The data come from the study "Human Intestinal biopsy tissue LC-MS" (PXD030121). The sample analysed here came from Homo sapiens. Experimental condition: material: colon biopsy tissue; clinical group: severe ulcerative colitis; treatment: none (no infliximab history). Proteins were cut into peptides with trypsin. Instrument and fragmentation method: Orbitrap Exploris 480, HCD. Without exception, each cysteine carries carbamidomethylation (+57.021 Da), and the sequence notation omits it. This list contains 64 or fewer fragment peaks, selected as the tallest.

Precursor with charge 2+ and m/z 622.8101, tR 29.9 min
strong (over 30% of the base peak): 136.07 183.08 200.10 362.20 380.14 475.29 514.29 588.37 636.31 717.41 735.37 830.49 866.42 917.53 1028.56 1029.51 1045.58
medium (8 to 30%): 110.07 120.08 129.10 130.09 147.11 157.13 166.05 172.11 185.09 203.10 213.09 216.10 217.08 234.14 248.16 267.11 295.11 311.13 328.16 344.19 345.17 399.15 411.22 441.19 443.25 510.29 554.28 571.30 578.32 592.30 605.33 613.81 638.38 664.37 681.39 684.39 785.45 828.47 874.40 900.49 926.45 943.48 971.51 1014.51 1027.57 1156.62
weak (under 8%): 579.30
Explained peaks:
136.07  Y immonium
510.29  y4
411.22  y3
147.11  y1
129.10  y1-H2O
399.15  b4-H2O
213.09  b2-H2O
943.48  y7
248.16  y2
1014.51  y8
120.08  F immonium
681.39  y5
828.47  y6
664.37  y5-NH3
613.81  parent-H2O^2
130.09  y1-NH3
926.45  y7-NH3
203.10  a2
Candidate: ETADFK[Carbamyl]VYTK
ID confidence: 75%